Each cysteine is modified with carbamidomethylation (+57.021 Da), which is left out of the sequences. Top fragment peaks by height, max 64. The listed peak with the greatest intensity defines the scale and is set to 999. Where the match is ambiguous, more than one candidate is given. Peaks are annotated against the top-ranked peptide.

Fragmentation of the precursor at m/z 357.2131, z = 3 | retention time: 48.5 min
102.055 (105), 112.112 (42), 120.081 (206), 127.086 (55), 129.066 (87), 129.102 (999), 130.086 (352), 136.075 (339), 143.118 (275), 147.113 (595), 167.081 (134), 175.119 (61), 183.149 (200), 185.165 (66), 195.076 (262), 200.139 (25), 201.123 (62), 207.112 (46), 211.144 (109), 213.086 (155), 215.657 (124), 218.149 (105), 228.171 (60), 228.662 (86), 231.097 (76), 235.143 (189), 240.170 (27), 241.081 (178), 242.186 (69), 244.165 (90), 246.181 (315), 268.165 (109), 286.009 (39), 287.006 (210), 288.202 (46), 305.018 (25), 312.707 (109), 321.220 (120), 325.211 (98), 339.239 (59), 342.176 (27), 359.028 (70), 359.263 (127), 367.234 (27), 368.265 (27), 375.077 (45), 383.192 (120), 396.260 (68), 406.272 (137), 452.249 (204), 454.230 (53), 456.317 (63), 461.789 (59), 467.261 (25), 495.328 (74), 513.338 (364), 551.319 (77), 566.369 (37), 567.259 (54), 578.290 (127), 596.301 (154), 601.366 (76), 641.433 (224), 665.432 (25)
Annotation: 147.113 [y(1)], 246.181 [y(2)], 359.263 [y(3)], 456.317 [y(4)], 228.662 [y(4)^2+], 513.338 [y(5)], 641.433 [y(6)], 321.220 [y(6)^2+], 406.272 [y(8)^2+], 129.102 [y(1)-18], 130.086 [y(1)-17], 228.171 [y(2)-18], 312.707 [y(6)-17^2+], 461.789 [y(9)-18^2+], 241.081 [b(2)-18], 596.301 [b(6)-18], 102.055 [a(1)], 231.097 [a(2)], 268.165 [internal-GPI], 367.234 [internal-GPIV], 396.260 [internal-LKGP]
Proposed sequence: EEGLKGPIVK
Chance of being right: 0.99
Modified residues: none
Calculated mass: 1068.6179 Da
Precursor error: -0.4 ppm
Explained intensity: 50%
Bond coverage: 7 of 9
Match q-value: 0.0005
Source protein: Aspartate--tRNA(Asp/Asn) ligase (aspS, B9L9Y6)
Protein positions: 360-369

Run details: The sample comes from Nautilia sp. PV-1. Experimental condition: strain: PV-1; material: cells; genome: NZ_CP026530. Proteolytic enzyme: trypsin. For these measurements the instrument was Q Exactive HF.